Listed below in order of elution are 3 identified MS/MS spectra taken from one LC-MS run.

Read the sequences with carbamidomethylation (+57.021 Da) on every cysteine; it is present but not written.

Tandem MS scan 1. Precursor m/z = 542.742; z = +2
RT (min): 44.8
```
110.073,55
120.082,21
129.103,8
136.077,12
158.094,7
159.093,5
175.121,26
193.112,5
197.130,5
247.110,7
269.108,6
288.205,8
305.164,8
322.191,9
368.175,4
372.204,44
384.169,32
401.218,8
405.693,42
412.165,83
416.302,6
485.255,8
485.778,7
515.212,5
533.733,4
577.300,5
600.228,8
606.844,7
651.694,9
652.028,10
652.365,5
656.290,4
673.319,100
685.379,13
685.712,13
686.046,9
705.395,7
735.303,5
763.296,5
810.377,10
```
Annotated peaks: 175.12 -> y1, 322.19 -> y2, 485.26 -> y3, 673.32 -> y5, 810.38 -> y6, 405.69 -> y6++, 412.17 -> b3, 600.23 -> b5, 763.30 -> b6, 158.09 -> y1-NH3, 305.16 -> y2-NH3, 656.29 -> y5-NH3, 247.11 -> a2, 384.17 -> a3, 735.30 -> a6, 533.73 -> precursor-H2O++, 269.11 -> HM internal, 110.07 -> imm(H), 120.08 -> imm(F), 136.08 -> imm(Y)
Best match: (pyro)-QYHMGYFR, 0.99
Chemical formula: C51H65N13O12S | From protein: Histone PARylation factor 1 (HPF1, Q9NWY4) | Order not shown by the fragments: Q1-Y2, M4-G5

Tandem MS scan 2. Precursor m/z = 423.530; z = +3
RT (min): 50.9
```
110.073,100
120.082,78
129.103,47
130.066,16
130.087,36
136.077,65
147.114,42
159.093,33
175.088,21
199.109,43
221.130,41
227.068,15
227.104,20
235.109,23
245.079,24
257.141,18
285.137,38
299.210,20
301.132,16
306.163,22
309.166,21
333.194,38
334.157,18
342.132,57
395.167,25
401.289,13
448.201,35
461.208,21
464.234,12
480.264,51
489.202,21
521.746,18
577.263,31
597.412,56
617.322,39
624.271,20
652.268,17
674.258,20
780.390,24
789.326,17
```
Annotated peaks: 147.11 -> y1, 333.19 -> y2, 480.26 -> y3, 617.32 -> y4, 309.17 -> y4++, 780.39 -> y5, 464.23 -> y6++, 521.75 -> y7++, 227.10 -> b2, 342.13 -> b3, 489.20 -> b4, 652.27 -> b5, 789.33 -> b6, 395.17 -> b6++, 129.10 -> y1-H2O, 130.09 -> y1-NH3, 577.26 -> y8-H2O++, 199.11 -> a2, 461.21 -> a4, 624.27 -> a5, 227.07 -> ED-H2O internal, 245.08 -> ED internal, 257.14 -> HF-CO internal, 285.14 -> HF internal, 301.13 -> YH internal, 306.16 -> FW-CO internal, 334.16 -> FW internal, 448.20 -> FYH internal, 110.07 -> imm(H), 120.08 -> imm(F), 136.08 -> imm(Y), 159.09 -> imm(W)
Best match: PEDFYHFWK, 0.90
Chemical formula: C64H77N13O15 | Order not shown by the fragments: P1-E2

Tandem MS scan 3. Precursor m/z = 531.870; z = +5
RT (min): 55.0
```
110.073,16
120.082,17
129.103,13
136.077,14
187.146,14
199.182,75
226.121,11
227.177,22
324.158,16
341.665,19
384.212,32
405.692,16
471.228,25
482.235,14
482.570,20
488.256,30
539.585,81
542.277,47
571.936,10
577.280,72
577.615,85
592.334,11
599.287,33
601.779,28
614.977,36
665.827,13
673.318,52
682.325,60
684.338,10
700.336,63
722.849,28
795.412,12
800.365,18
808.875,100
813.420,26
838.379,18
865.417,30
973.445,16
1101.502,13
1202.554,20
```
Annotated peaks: 542.28 -> y4, 673.32 -> y5, 405.69 -> y6++, 973.45 -> y7, 1101.50 -> y8, 1202.55 -> y9, 601.78 -> y9++, 665.83 -> y10++, 722.85 -> y11++, 482.24 -> y11+++, 808.88 -> y13++, 539.59 -> y13+++, 865.42 -> y14++, 577.28 -> y14+++, 614.98 -> y15+++, 324.16 -> b3, 471.23 -> b4, 599.29 -> b5, 700.34 -> b6, 813.42 -> b7, 800.37 -> y13-NH3++, 682.33 -> b6-H2O, 795.41 -> b7-H2O, 199.18 -> II-CO internal, 227.18 -> II internal, 110.07 -> imm(H), 120.08 -> imm(F), 136.08 -> imm(Y), 482.57 -> y11+++ 13C, 577.62 -> y14+++ 13C
Best match: PPEFQTIIIGDNKTQYHMGYFR, 0.99
Chemical formula: C122H179N31O34S | From protein: Histone PARylation factor 1 (HPF1, Q9NWY4) | Order not shown by the fragments: P1-E3, G10-D11, G19-R22

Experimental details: Sampled organism(s): Homo sapiens. Acquired with HCD fragmentation.